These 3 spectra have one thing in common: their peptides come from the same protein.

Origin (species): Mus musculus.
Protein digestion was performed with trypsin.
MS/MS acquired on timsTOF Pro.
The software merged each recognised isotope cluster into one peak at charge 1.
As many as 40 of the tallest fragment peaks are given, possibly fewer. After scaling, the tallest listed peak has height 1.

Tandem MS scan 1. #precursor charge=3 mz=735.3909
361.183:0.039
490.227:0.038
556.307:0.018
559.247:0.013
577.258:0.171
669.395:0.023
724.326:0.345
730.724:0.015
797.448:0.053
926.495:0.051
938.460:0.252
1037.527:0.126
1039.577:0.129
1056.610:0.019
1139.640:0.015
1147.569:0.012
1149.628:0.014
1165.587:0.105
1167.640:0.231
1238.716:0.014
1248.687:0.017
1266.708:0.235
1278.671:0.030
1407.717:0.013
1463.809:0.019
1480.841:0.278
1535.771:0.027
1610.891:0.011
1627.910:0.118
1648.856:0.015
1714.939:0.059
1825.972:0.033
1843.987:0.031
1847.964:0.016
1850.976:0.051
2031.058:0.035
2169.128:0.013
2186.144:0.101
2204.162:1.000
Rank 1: KVEAQLQELQVK(+86.04)FSEGER
Est. probability: 90%
Ions assigned:
361.183	y3
490.227	y4
556.307	b5
559.247	y5-H2O
577.258	y5
669.395	b6
724.326	y6
797.448	b7
926.495	b8
938.460	y7
1037.527	y8
1039.577	b9
1139.640	a10
1147.569	y9-H2O
1149.628	b10-H2O
1165.587	y9
1167.640	b10
1238.716	a11
1248.687	b11-H2O
1266.708	b11
1278.671	y10
1407.717	y11
1463.809	b12-NH3
1480.841	b12
1535.771	y12
1610.891	b13-NH3
1627.910	b13
1648.856	y13
1714.939	b14
1825.972	b15-H2O
1843.987	b15
1847.964	y15
2204.162	precursor

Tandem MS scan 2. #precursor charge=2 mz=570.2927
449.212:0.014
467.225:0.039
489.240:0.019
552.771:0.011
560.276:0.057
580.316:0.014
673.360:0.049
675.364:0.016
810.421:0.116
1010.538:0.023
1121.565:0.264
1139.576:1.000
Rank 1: EK(+72.02)HLAAENR
Est. probability: 90%
Ions assigned:
449.212	b3-H2O
467.225	b3
489.240	y4
560.276	y5
580.316	b4
673.360	y6
810.421	y7
1010.538	y8
1139.576	precursor

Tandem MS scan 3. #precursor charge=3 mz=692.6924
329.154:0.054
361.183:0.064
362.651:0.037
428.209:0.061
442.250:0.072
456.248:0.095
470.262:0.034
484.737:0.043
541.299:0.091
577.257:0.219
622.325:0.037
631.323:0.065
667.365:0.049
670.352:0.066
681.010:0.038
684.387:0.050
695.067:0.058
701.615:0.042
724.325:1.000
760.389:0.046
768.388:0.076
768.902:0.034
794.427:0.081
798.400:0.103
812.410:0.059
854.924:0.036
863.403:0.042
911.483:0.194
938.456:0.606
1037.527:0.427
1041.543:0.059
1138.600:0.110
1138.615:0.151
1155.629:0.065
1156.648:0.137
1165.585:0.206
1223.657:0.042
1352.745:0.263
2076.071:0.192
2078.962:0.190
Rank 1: VEAQLQELQVK(+86.04)FSEGER
Est. probability: 90%
Ions assigned:
361.183	y3
470.262	internal ELQV
541.299	b5
577.257	y5
631.323	y10-NH3++
724.325	y6
768.388	y12++
798.400	b7
911.483	b8
938.456	y7
1037.527	y8
1138.615	b10
1165.585	y9
1352.745	b11
2076.071	precursor

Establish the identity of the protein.
Myosin-9 (Myh9, Q8VDD5).